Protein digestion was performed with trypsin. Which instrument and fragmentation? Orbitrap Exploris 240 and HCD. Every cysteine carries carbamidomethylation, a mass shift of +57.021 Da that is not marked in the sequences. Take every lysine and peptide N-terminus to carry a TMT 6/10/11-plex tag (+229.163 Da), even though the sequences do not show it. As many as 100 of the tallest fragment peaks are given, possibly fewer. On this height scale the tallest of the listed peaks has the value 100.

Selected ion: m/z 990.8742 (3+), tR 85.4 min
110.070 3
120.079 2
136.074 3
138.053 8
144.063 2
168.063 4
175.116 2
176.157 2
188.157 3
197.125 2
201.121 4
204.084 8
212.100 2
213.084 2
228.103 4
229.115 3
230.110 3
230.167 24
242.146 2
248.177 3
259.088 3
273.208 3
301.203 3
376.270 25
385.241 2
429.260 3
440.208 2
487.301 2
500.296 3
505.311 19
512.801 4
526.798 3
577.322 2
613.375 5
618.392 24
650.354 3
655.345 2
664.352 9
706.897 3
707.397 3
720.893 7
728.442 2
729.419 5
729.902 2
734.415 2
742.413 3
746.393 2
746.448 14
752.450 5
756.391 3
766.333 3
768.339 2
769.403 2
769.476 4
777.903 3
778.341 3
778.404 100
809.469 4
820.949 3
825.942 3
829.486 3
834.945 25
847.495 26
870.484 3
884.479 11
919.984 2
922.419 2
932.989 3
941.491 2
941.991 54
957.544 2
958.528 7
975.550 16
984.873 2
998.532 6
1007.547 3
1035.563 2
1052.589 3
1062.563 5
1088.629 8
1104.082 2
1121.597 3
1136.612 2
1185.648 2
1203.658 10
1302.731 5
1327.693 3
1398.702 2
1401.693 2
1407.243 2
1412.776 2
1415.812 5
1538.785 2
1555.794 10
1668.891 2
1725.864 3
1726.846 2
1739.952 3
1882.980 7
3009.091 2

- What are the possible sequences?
  AQALRGPETSSLDLVDIQTQLEK
How sure: 99%
Competing matches: -

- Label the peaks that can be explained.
  376.270	y1
505.311	y2
618.392	y3
746.448	y4
847.495	y5
975.550	y6
1088.629	y7
1203.658	y8
1302.731	y9
1415.812	y10
301.203	b1
429.260	b2
500.296	b3
613.375	b4
769.476	b5
385.241	b5++
1052.589	b8
526.798	b8++
577.322	b9++
1327.693	b11
664.352	b11++
720.893	b12++
1555.794	b13
778.404	b13++
1668.891	b14
834.945	b14++
884.479	b15++
1882.980	b16
941.991	b16++
998.532	b17++
1062.563	b18++
487.301	y2-H2O
728.442	y4-H2O
729.419	y4-NH3
829.486	y5-H2O
957.544	y6-H2O
958.528	y6-NH3
1185.648	y8-H2O
752.450	b5-NH3
809.469	b6-NH3
1035.563	b8-NH3
1136.612	b9-NH3
655.345	b11-H2O++
1538.785	b13-NH3
769.403	b13-H2O++
825.942	b14-H2O++
932.989	b16-H2O++
1104.082	b19-H2O++
273.208	a1
984.873	prec-H2O+++
201.121	int. SL
212.100	int. QT-H2O
229.115	int. LD
230.110	int. QT
242.146	int. IQ
230.167	intact tag